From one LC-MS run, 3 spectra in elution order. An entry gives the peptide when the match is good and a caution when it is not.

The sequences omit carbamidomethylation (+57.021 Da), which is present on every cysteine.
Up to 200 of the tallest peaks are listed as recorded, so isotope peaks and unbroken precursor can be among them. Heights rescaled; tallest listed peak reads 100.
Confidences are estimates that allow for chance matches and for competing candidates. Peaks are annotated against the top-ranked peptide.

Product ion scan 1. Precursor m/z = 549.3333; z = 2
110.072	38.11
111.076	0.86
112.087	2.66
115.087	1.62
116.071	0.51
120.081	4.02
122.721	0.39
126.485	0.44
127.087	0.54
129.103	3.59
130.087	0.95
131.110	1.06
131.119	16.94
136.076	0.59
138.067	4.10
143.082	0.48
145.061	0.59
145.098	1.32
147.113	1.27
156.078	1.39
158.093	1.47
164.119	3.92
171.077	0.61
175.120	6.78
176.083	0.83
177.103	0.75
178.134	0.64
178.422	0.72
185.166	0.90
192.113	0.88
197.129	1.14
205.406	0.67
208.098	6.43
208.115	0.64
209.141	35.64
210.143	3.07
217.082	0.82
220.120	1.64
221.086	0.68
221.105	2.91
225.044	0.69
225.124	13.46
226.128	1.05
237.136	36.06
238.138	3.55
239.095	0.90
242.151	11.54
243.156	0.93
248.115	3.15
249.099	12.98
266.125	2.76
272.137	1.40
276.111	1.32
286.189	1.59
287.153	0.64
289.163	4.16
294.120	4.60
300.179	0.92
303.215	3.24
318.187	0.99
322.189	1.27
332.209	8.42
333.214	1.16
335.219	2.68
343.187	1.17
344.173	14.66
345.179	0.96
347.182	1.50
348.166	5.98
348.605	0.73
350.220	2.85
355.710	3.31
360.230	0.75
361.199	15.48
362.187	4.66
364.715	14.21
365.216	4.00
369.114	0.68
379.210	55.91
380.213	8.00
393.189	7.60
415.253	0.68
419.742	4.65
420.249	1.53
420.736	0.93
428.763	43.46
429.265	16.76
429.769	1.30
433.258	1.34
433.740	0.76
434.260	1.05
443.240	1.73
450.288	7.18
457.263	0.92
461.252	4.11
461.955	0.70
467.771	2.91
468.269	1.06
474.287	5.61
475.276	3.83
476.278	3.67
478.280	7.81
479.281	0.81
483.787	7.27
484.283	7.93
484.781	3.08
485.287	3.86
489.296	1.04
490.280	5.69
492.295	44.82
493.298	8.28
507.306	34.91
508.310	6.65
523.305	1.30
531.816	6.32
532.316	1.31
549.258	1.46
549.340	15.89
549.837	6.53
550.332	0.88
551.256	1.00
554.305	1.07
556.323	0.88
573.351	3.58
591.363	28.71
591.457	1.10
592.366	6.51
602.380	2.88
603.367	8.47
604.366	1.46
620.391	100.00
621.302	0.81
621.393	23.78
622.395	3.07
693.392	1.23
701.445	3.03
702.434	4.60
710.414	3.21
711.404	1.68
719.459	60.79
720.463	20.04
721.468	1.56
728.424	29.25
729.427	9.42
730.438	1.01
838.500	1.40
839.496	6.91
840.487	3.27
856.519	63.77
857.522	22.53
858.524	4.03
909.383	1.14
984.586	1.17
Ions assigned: nothing assigned
Proposed peptide: unknown

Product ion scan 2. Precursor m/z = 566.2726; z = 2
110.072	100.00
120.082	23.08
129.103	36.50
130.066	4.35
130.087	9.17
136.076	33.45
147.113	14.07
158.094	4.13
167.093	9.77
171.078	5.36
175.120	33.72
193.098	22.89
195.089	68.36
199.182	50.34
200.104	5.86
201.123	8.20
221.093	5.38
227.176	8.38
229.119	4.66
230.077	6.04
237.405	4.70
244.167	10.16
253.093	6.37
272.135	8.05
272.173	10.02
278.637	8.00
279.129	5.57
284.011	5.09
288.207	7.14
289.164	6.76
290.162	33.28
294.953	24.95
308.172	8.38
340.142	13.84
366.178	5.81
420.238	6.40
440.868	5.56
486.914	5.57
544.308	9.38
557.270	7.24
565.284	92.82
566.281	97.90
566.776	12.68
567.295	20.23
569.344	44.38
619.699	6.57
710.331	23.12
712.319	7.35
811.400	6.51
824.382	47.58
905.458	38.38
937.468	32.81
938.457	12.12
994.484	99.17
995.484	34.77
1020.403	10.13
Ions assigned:
110.072 H immonium
120.082 F immonium
158.094 y1-17
167.093 a2
175.120 y1
195.089 b2
201.123 internal-IN(deam)-28
229.119 internal-IN(deam)
272.135 y2-18
290.162 b3-18
308.172 b3
557.270 parent-18^2
710.331 y5
824.382 y6
937.468 y7
994.484 y8
995.484 y8 M+1
Proposed peptide: HGINCFIN(deam)R - about even; or HGIN(deam)CFINR - about even
Positional isomers that this scan does not fully resolve.
Protein: T-complex protein 1 subunit beta (CCT2, P78371) | Residues: 285-293

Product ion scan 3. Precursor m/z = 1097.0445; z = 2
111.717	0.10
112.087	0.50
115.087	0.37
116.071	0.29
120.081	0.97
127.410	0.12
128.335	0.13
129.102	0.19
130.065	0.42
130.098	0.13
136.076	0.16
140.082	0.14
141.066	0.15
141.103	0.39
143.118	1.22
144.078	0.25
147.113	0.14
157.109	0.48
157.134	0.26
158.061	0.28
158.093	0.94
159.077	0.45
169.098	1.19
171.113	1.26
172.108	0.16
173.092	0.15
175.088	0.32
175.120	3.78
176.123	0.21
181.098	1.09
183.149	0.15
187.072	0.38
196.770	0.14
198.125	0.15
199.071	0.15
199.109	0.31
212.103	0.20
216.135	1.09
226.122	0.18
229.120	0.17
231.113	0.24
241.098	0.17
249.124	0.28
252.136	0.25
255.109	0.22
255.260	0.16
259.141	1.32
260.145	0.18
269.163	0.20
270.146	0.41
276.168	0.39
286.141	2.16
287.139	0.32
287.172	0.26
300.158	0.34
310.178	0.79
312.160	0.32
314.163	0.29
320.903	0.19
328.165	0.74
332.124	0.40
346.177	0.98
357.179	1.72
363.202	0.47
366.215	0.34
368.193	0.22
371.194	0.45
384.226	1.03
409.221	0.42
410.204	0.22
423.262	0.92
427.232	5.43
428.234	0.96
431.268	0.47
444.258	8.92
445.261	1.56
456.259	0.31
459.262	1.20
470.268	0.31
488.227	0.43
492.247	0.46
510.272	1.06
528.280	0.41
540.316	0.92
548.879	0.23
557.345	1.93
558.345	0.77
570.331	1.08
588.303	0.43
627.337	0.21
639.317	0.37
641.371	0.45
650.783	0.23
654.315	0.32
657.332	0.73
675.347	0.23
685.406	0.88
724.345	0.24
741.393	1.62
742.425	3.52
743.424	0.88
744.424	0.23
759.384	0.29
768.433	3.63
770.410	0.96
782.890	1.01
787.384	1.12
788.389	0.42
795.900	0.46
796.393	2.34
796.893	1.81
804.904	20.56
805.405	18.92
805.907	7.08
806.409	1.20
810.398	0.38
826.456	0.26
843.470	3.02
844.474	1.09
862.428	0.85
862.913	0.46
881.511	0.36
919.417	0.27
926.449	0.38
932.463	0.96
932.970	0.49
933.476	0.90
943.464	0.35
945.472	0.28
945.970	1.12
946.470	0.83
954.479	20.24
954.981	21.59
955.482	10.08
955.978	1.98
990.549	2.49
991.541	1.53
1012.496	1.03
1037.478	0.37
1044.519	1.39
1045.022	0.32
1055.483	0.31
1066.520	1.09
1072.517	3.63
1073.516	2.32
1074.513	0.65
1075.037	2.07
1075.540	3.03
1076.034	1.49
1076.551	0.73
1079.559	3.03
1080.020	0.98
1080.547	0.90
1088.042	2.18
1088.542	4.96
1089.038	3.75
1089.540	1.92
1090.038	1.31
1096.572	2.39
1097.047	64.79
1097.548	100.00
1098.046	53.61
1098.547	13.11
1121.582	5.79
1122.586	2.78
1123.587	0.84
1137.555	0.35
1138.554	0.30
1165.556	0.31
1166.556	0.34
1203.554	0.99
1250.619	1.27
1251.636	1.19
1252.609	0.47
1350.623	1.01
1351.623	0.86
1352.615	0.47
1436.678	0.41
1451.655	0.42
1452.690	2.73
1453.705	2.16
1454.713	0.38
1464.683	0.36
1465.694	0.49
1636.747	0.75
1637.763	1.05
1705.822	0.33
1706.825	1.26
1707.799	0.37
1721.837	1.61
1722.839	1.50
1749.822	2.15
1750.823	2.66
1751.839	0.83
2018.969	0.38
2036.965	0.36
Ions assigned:
112.087 R-17 immonium
120.081 F immonium
141.066 internal-TG-18
141.103 internal-PA-28
143.118 a2
157.109 y1-18
158.093 y1-17
159.077 internal-TG
169.098 internal-PA
171.113 b2
173.092 internal-AT
175.120 y1
176.123 y1 M+1
187.072 internal-DA
229.120 internal-LD
231.113 internal-FT-18
249.124 internal-FT
252.136 internal-PAT-18
259.141 y2-17
260.145 y2-17 M+1
270.146 internal-PAT
276.168 y2
286.141 b3
287.139 internal-TGQ
300.158 internal-DAL
332.124 internal-W(ox)E
357.179 b4
427.232 y4-17
428.234 y4-17 M+1
444.258 y4
445.261 y4 M+1
456.259 internal-ALDR
470.268 b5
488.227 internal-RW(ox)E
540.316 y5-17
557.345 y5
558.345 y5 M+1
685.406 y6
741.393 b7
742.425 y7
743.424 y7 M+1
744.424 y7 M+2
795.900 y13-18^2
796.393 y13-17^2
796.893 y13-17^2 M+1
804.904 y13^2
805.405 y13^2 M+1
805.907 y13^2 M+2
806.409 y13^2 M+3
826.456 y8-17
843.470 y8
844.474 y8 M+1
862.428 y14^2
926.449 b8-17
943.464 b8
945.472 y16-18^2
945.970 y16-17^2
946.470 y16-17^2 M+1
954.479 y16^2
954.981 y16^2 M+1
955.482 y16^2 M+2
955.978 y16^2 M+3
990.549 y9
1044.519 a9
1055.483 b9-17
1072.517 b9
1073.516 b9 M+1
1074.513 b9 M+2
1088.042 parent-18^2
1088.542 parent-17^2
1089.038 parent-17^2 M+1
1089.540 parent-17^2 M+2
1090.038 parent-17^2 M+3
1097.047 parent^2
1097.548 parent^2 M+1
1098.046 parent^2 M+2
1098.547 parent^2 M+3
1121.582 y10
1122.586 y10 M+1
1123.587 y10 M+2
1203.554 b10
1250.619 y11
1350.623 b11
1351.623 b11 M+1
1352.615 b11 M+2
1451.655 b12
1452.690 y12
1453.705 y12 M+1
1454.713 y12 M+2
1636.747 b14
1637.763 b14 M+1
1705.822 y14-18
1706.825 y14-17
1721.837 a15
1722.839 a15 M+1
1749.822 b15
1750.823 b15 M+1
1751.839 b15 M+2
2018.969 b18
Proposed peptide: AVDALDRW(ox)EMFTGQLPATR - almost certain
Matched intensity: 89% | Protein: Archaemetzincin-1 (AMZ1, Q400G9) | Residues: 433-451 | Order taken from the database: A1-V2, P16-A17

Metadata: The biological source of the sample is Homo sapiens. Protease: trypsin. Which fragmentation method? HCD.